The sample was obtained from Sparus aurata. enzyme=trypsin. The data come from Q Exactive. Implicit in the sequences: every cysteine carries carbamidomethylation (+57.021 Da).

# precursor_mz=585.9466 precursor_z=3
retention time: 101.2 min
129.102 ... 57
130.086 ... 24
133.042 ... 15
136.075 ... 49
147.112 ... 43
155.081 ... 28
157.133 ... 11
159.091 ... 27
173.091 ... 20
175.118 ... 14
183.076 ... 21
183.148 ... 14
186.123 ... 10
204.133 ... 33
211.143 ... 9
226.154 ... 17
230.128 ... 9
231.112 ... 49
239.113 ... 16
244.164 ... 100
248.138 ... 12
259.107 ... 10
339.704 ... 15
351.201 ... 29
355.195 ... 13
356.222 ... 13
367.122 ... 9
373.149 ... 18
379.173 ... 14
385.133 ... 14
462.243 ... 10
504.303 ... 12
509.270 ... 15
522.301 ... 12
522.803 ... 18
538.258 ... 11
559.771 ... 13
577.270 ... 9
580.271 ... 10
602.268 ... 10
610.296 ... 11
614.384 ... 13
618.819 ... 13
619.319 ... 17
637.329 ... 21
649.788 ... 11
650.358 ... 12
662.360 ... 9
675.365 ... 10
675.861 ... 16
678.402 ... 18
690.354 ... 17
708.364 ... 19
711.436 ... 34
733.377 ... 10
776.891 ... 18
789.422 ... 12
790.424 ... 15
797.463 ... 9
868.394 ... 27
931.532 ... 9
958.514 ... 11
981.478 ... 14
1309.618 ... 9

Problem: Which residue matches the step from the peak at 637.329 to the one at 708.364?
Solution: Delta = 71.035; match: alanine (A) (residue mass 71.037).

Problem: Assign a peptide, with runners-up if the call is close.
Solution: QFNFTHICAGASAFGK
Assignment confidence: 99%

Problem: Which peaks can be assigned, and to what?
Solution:
147.11,y1
204.13,y2
351.20,y3
509.27,y5
637.33,y7
708.36,y8
868.39,y9
981.48,y10
559.77,y11^2+
610.30,y12^2+
129.10,y1-H2O
130.09,y1-NH3
186.12,y2-H2O
619.32,y7-H2O
690.35,y8-H2O
259.11,b2-NH3
373.15,b3-NH3
379.17,b6-H2O^2+
248.14,a2
580.27,p-NH3^3+
133.04,imm. C(cam)

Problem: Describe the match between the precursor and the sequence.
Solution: The calculated m/z equals 585.9472; accordingly, the error equals -1.1 ppm.

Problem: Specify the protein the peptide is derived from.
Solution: Electron transfer flavoprotein subunit alpha, mitochondrial (ETFA, A0A671XRW6), residues 162 to 177.